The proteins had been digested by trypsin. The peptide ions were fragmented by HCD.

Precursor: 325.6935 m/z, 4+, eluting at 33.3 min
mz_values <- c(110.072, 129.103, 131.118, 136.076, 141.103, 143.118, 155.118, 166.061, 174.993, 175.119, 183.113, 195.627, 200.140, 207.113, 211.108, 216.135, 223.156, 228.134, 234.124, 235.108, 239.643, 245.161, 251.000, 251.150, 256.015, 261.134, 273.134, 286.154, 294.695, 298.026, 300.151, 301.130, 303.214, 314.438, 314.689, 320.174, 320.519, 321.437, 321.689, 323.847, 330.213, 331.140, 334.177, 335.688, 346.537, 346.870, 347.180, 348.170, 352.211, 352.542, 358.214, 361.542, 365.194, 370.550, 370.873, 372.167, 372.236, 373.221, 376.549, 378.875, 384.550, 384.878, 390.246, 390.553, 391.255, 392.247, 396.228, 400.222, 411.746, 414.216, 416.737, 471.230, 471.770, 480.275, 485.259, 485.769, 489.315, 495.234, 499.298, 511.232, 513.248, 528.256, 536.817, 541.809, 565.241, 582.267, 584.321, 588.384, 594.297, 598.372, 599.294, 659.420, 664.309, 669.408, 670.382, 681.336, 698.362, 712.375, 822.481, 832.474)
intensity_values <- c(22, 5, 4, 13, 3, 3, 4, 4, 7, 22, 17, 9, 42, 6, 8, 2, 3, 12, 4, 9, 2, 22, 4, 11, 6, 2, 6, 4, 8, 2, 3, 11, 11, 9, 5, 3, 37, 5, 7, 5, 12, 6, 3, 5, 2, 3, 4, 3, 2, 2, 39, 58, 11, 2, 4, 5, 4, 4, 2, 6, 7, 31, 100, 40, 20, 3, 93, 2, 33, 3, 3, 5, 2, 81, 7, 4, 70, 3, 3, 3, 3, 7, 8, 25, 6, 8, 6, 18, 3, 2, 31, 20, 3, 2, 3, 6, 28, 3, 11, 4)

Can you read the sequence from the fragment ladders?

Given a precursor m/z of 325.6935 and a charge of 4+, the neutral mass equals 1298.745 Da.

y ions, from the C-terminus, starting at water plus a proton (19.018):
y1 175.119: +156.101 = R
y2 303.214: +128.095 = K
y3 390.246: +87.032 = S
y4 489.315: +99.069 = V
y5 588.384: +99.069 = V
y6 659.420: +71.036 = A
y7 822.481: +163.061 = Y
Subtract the last y ion from the whole peptide (MH+): 477.27 = an unresolved gap

b ladder (N-terminus first), start = proton (1.007):
b2 228.134: +227.127 = a mass that would fit A + R, or L/I + N, or Q + V
b? 712.375: +484.241 = an unresolved gap

The complement of y 822.481 lies 250.14 from b 228.134: a mass that would fit H + L/I

That gives [gap 227.127][gap 250.14]YAVVSKR; these steps do not settle the rest.

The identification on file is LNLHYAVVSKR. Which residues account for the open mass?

227.127: LN, 227.127 by calculation
250.14: LH, 250.143 by calculation
The whole peptide comes to 1298.746 Da, against 1298.745 measured.

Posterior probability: 0.99
Labelled peaks:
- y1, 175.12
- y2, 303.21
- y3, 390.25
- y3^2, 195.63
- y4, 489.32
- y4^2, 245.16
- y5, 588.38
- y5^2, 294.70
- y6, 659.42
- y6^2, 330.21
- y7, 822.48
- y7^2, 411.75
- y8^2, 480.28
- y8^3, 320.52
- y9^2, 536.82
- y9^3, 358.21
- y10^3, 396.23
- b2, 228.13
- b4^2, 239.64
- b6, 712.38
- y3-H2O, 372.24
- y3-NH3, 373.22
- b2-NH3, 211.11
- a2, 200.14
- precursor-NH3^4, 321.44
- internal YA-CO, 207.11
- internal SK, 216.14
- internal LH-CO, 223.16
- internal YA, 235.11
- internal LH, 251.15
- internal HY-CO, 273.13
- internal HY, 301.13
- internal YAV, 334.18
- internal NLH, 365.19
- internal HYA, 372.17
- internal LHY, 414.22
- internal NLHY, 528.26
- imm(H), 110.07
- imm(Y), 136.08
- precursor-NH3^4 13C, 321.69